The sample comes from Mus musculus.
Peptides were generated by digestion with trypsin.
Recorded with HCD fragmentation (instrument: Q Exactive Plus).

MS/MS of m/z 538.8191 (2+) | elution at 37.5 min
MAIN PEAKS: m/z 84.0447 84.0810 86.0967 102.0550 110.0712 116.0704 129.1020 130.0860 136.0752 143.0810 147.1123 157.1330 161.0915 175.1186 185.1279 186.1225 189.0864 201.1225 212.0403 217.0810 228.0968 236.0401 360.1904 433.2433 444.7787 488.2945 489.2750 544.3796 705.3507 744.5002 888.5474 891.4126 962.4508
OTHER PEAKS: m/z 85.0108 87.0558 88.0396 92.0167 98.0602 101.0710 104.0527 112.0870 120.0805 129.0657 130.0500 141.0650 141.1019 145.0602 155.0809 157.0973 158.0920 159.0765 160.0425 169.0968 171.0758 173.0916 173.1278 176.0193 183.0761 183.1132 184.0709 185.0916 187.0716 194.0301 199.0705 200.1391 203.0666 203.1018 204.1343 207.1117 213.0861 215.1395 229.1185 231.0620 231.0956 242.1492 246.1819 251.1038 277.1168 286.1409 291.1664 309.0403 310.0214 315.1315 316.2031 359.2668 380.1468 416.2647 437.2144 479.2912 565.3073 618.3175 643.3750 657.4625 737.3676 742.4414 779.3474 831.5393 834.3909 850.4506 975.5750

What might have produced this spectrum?
TSGSSIK[Carbamidomethyl]IVK
Estimated confidence: probable, 90%

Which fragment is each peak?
{"147.11": "y1+", "246.18": "y2+", "359.27": "y3+", "544.38": "y4+", "657.46": "y5+", "744.50": "y6+", "416.26": "y7++", "888.55": "y8+", "444.78": "y8++", "975.58": "y9+", "488.29": "y9++", "189.09": "b2+", "129.10": "y1-H2O+", "130.09": "y1-NH3+", "479.29": "y9-H2O++", "171.08": "b2-H2O+", "228.10": "b3-H2O+", "315.13": "b4-H2O+", "161.09": "a2+", "84.08": "K-NH3 immonium", "86.10": "L/I immonium"}

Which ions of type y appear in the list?
y1, y2, y3, y4, y5, y6, y7, y8 and y9.

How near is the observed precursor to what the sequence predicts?
theoretical_mz=538.8191; error=-0.1 ppm.

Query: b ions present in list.
b2.

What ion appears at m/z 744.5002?
The signal at m/z 744.5002 is annotated y6+: the last 6 residues (SIKIVK), charge 1+.